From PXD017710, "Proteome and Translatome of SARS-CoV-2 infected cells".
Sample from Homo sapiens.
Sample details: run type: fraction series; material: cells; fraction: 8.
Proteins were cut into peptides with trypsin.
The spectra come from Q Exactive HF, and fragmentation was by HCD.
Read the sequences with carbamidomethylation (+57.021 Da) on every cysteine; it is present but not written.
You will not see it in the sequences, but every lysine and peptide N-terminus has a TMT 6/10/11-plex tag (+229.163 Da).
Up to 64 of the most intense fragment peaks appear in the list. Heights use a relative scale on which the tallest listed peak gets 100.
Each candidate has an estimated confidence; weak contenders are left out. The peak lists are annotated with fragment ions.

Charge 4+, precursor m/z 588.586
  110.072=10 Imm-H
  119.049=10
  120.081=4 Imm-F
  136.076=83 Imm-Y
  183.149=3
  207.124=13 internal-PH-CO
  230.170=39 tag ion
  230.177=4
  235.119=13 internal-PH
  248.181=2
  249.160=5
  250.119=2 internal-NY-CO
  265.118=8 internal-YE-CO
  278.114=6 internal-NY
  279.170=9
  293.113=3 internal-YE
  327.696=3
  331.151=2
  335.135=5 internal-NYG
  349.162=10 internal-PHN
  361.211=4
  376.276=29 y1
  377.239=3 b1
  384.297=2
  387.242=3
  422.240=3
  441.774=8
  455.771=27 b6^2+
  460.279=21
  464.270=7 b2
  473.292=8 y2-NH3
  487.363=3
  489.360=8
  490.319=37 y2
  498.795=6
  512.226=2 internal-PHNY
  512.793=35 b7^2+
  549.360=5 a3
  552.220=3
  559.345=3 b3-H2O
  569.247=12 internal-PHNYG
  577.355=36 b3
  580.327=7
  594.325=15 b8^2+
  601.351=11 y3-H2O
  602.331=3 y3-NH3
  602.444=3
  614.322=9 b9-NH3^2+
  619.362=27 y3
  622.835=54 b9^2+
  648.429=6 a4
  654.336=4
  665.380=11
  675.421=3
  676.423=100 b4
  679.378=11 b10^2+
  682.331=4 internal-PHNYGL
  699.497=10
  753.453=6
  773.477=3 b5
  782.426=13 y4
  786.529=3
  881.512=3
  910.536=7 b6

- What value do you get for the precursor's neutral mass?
  2350.315 Da, found by subtracting 1.00728 from the m/z and multiplying the difference by 4.

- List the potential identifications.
  FSLVPHNYGLVLYENK
Reliability: 99%

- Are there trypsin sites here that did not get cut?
  Zero.

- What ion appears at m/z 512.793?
  m/z 512.793: b7^2+, the first 7 residues (FSLVPHN), charge 2+.

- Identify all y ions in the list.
  y1, y2, y3 and y4.

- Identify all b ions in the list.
  b1, b2, b3, b4, b5, b6, b7, b8, b9 and b10.